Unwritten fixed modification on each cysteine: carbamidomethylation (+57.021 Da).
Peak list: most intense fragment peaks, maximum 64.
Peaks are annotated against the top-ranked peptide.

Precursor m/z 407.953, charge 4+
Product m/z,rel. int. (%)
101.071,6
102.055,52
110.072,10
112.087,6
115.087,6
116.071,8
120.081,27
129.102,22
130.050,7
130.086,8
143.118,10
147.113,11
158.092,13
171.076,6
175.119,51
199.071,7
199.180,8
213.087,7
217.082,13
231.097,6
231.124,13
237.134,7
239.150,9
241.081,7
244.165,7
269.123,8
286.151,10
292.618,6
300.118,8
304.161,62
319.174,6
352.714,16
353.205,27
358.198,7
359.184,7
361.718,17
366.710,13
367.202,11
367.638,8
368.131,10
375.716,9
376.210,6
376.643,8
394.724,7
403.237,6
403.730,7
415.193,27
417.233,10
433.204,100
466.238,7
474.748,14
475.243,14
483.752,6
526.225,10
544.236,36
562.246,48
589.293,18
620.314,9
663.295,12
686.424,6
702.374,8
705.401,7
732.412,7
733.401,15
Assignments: {"y1": 175.119, "y2": 304.161, "y3": 433.204, "y4": 562.246, "y5": 663.295, "b6++": 319.174, "b7++": 375.716, "b9++": 483.752, "y1-NH3": 158.092, "y2-H2O": 286.151, "y3-H2O": 415.193, "y4-H2O": 544.236, "b2-H2O": 239.150, "b2-H2O++": 120.081, "b3-H2O": 376.210, "b6-NH3": 620.314, "b7-H2O": 732.412, "b7-NH3": 733.401, "b7-H2O++": 366.710, "b7-NH3++": 367.202, "b8-H2O++": 417.233, "b9-H2O++": 474.748, "b9-NH3++": 475.243, "a1": 101.071, "internal-TD-H2O": 199.071, "internal-TE-H2O": 213.087, "internal-TD": 217.082, "internal-TE": 231.097, "internal-HV": 237.134, "imm(E)": 102.055, "imm(H)": 110.072, "imm(R-NH3)": 112.087}
Hits:
- QKHVSGITDTEEER - 99%
Chemical formula: C66H109N21O27
Monoisotopic mass: 1627.7802 Da
Share of listed intensity explained: 67%
Source protein: Myomesin-1 (MYOM1, P52179)
Residues: 145-158
Species: Homo sapiens
Neutral mass: 1627.783 Da
Order not fixed by the main ion series: Q1-G6, T8-D9

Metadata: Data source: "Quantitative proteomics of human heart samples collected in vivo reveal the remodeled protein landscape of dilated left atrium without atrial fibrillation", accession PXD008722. This sample is of Homo sapiens origin. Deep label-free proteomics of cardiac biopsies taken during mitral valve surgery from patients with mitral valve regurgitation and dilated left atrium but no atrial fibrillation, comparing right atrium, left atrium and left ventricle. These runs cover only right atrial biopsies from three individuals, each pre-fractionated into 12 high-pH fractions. The sample: material: right atrium biopsy; clinical group: mitral valve regurgitation; fraction: 7. Protein cleavage by trypsin. Instrument used: Q Exactive. Fragmentation used: HCD.